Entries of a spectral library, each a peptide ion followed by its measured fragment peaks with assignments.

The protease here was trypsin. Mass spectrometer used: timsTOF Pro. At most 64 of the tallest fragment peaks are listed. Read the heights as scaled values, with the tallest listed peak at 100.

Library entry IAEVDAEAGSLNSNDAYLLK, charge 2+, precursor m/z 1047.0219
314.1757: 1 (b3)
315.1762: 1
373.2800: 6 (y3)
385.2460: 1
387.1478: 2 (DAEA internal)
397.1685: 2
436.2635: 1
475.2849: 4
528.2637: 4 (b5)
536.3408: 6 (y4)
597.2584: 2
599.3029: 6 (b6)
607.3848: 3 (y5)
670.2917: 2
686.2935: 5
700.3478: 2 (a7)
701.3173: 1
722.4025: 3 (y6)
728.3428: 14 (b7)
779.8455: 1
782.2638: 1
799.3784: 9 (b8)
806.2729: 2
828.8718: 2
831.4554: 1
836.4557: 1 (y7)
844.4611: 1
856.3875: 2
856.4062: 4 (b9)
861.8845: 2
891.4362: 2
899.8562: 2
918.8920: 2
923.4811: 5 (y8)
925.4243: 2 (b10-H2O)
925.8612: 2
929.9704: 2
942.3525: 1
943.4326: 2 (b10)
985.0010: 1
1015.9405: 2
1018.4620: 2
1026.8862: 3
1030.9493: 2
1037.4109: 1
1037.5183: 21 (y9)
1037.9535: 5
1039.4617: 3
1150.6172: 3 (y10)
1170.5591: 2 (b12)
1237.6351: 1 (y11)
1275.3077: 2
1294.6627: 11 (y12)
1365.6943: 8 (y13)
1494.7467: 3 (y14)
1566.7834: 2
1875.7080: 4
2047.8779: 4
2056.9927: 5
2076.0117: 24
2091.8088: 14
2091.9365: 87
2093.0286: 100 (precursor)
2094.8850: 9
Confidence in the match: secure